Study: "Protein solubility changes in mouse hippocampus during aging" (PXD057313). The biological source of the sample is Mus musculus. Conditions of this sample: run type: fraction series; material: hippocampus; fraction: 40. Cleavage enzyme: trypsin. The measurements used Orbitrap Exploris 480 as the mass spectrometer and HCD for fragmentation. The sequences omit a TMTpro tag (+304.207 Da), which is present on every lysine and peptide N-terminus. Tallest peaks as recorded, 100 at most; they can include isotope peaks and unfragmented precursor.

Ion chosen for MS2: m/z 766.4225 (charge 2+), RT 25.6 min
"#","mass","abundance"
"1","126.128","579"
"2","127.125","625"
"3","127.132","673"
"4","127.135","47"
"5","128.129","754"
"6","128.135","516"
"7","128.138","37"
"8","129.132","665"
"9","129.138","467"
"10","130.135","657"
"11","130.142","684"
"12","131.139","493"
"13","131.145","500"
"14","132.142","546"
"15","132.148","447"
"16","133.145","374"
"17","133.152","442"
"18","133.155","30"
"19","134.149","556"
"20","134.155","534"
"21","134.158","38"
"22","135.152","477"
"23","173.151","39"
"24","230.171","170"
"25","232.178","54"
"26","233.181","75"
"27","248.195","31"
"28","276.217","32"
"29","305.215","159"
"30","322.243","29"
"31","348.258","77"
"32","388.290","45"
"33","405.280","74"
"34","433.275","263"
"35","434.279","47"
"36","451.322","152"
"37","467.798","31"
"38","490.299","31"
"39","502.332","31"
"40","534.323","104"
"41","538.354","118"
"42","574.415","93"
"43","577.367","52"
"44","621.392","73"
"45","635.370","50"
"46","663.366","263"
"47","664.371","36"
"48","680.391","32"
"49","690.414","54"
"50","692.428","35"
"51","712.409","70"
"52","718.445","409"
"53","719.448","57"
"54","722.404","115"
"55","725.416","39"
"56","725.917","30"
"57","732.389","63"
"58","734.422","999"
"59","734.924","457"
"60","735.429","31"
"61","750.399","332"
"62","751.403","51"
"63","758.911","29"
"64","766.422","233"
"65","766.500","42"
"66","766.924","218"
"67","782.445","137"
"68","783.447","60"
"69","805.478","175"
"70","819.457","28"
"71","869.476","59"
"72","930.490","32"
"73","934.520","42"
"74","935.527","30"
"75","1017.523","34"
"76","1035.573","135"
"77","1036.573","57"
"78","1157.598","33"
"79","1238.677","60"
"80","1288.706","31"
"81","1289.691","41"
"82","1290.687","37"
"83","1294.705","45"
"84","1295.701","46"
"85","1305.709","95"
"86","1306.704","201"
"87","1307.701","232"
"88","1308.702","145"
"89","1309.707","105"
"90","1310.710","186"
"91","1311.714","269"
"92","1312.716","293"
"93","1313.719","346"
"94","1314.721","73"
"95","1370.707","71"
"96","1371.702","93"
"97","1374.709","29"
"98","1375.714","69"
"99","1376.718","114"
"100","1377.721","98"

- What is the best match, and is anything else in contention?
  1) QTESPM[Oxidation]SK [firm, 99%]

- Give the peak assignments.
  tag reporter 126.128 | tag reporter 127.125 | tag reporter 127.132 | tag reporter 127.135 | tag reporter 128.129 | tag reporter 128.135 | tag reporter 128.138 | tag reporter 129.132 | tag reporter 129.138 | tag reporter 130.135 | tag reporter 130.142 | tag reporter 131.139 | tag reporter 131.145 | tag reporter 132.142 | tag reporter 132.148 | tag reporter 133.145 | tag reporter 133.152 | tag reporter 133.155 | tag reporter 134.149 | tag reporter 134.155 | tag reporter 134.158 | tag reporter 135.152 | tag ion 305.215 | a1 405.280 | b1 433.275 | b1 13C 434.279 | y1 451.322 | b2 534.323 | y2 538.354 | y3-CH4SO 621.392 | a3 635.370 | b3 663.366 | b3 13C 664.371 | y4-CH4SO 718.445 | y4-CH4SO 13C 719.448 | a4 722.404 | b4-H2O 732.389 | p-CH4SO 2+ 734.422 | p-CH4SO 2+ 13C 734.924 | p-CH4SO 2+ 13C2 735.429 | b4 750.399 | b4 13C 751.403 | p 2+ 766.422 | p 2+ 13C 766.924 | y4 782.445 | y4 13C 783.447 | y5-CH4SO 805.478 | y5 869.476 | b6-CH4SO 930.490 | y6-CH4SO 934.520 | y6-CH4SO 13C 935.527 | b7-CH4SO 1017.523 | y7-CH4SO 1035.573 | y7-CH4SO 13C 1036.573

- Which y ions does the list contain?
  y1, y2, y4 and y5.

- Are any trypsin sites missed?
  No missed cleavages.

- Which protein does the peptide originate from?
  MAP7 domain-containing protein 2 (Map7d2, A2AG50), residues 229 to 236.